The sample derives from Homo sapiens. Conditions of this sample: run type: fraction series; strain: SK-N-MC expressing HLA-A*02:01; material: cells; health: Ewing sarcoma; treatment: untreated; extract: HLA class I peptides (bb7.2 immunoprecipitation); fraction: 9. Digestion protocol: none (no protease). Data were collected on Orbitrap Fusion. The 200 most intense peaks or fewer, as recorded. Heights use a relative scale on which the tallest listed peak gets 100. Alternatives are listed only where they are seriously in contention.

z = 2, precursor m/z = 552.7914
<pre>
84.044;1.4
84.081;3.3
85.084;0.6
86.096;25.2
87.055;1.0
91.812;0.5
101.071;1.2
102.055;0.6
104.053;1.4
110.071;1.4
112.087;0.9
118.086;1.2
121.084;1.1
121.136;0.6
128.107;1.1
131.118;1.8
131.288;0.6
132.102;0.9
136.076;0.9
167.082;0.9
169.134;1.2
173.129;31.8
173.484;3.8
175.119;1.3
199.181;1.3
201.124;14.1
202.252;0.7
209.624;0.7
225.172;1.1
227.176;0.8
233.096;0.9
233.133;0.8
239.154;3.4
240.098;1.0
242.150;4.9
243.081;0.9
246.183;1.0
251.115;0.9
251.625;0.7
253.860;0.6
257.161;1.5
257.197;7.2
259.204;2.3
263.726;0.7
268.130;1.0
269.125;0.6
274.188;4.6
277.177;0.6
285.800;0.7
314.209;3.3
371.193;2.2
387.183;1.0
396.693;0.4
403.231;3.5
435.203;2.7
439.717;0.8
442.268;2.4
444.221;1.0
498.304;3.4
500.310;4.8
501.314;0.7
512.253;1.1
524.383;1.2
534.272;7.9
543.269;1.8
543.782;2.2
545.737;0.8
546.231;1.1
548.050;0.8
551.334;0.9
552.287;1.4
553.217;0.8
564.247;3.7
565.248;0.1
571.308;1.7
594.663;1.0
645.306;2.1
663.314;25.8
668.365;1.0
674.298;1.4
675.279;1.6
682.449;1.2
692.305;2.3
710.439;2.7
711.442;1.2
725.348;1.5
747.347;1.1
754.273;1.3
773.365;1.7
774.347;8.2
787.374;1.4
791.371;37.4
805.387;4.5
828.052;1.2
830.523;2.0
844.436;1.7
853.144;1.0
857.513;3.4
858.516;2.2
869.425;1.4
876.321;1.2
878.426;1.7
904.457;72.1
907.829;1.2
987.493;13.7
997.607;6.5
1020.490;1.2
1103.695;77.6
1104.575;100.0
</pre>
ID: SILQEMERV
Conf.: 99%
Mods: none
Molecular formula: C46H81N13O16S
Calculated mass: 1103.5645 Da
Share of listed intensity explained: 66%
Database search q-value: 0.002
Source protein: U6 snRNA (guanine-N(2))-methyltransferase THUMPD2 (THUMPD2, Q9BTF0)
Neutral mass: 1103.568 Da
Interpreted peaks:
E-H2O immonium	84.044
L/I immonium	86.096
Q immonium	101.071
E immonium	102.055
M immonium	104.053
R-NH3 immonium	112.087
y1	118.086
a2	173.129
internal-IL-CO	199.181
b2	201.124
internal-IL	227.176
internal-LQ	242.150
y2-NH3	257.161
y2	274.188
b3	314.209
internal-LQE	371.193
y6-H2O 2+	387.183
y3	403.231
b4	442.268
y7-NH3 2+	444.221
y4	534.272
parent-H2O 2+	543.782
b5	571.308
y5-H2O	645.306
y5	663.314
y6-H2O	773.365
y6-NH3	774.347
y6	791.371
y7	904.457
b8	987.493
parent	1104.575